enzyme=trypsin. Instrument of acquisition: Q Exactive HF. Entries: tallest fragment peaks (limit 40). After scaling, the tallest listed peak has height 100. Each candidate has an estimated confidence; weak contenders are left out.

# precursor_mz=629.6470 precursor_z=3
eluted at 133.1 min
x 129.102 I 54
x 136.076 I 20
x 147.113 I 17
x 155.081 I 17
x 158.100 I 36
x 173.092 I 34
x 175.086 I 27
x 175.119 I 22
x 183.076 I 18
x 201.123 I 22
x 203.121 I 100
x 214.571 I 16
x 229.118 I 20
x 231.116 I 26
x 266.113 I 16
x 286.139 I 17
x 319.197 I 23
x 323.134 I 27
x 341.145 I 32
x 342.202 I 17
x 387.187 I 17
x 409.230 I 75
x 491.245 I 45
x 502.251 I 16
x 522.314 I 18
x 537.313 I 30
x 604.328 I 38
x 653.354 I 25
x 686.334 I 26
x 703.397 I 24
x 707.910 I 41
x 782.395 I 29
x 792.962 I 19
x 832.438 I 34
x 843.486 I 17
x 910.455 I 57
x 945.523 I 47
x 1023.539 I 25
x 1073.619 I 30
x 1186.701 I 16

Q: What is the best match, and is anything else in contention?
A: MVYDINQIQEMLPHR, confident

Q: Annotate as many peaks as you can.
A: 136.08 is immonium Y, 175.12 is y1, 203.12 is a2, 231.12 is b2, 409.23 is y3, 522.31 is y4, 653.35 is y5, 782.40 is y6, 910.46 is y7, 1023.54 is y8
Looks chimeric with: EATGIDIIKLEVIGDTAK (3+), giving 147.11 is y1, 319.20 is y3, 491.25 is y5, 604.33 is y6, 703.40 is y7, 832.44 is y8, 945.52 is y9, 1073.62 is y10, 1186.70 is y11